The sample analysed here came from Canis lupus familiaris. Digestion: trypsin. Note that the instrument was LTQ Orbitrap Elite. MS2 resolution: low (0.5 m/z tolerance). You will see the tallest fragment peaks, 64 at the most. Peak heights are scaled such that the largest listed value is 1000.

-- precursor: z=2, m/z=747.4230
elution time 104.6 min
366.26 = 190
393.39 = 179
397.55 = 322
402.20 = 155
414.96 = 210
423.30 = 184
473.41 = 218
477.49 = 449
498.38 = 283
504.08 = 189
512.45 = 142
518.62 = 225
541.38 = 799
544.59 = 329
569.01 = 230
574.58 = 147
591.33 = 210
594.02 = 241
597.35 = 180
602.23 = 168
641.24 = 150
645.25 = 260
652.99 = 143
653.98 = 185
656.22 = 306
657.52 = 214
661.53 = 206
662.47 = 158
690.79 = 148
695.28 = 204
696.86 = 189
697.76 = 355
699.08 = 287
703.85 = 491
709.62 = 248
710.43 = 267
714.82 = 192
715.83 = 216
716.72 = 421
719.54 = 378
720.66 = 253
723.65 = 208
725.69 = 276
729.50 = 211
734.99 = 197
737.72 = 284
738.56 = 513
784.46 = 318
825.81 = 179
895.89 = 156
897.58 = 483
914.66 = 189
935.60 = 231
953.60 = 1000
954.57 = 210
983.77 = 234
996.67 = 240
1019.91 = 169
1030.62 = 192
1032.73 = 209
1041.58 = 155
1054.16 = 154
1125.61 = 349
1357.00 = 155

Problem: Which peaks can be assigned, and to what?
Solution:
- 423.30: y4-NH3
- 477.49: b9^2+
- 498.38: b5
- 541.38: y5
- 597.35: b6
- 656.22: y6
- 699.08: y13^2+
- 710.43: b7
- 738.56: parent-H2O^2+
- 784.46: y7
- 897.58: y8
- 935.60: b9-H2O
- 953.60: b9
- 954.57: b9 iso1
- 996.67: y9
- 1125.61: y10

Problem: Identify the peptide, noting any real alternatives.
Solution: PTGLEVLKDTPAPR, very high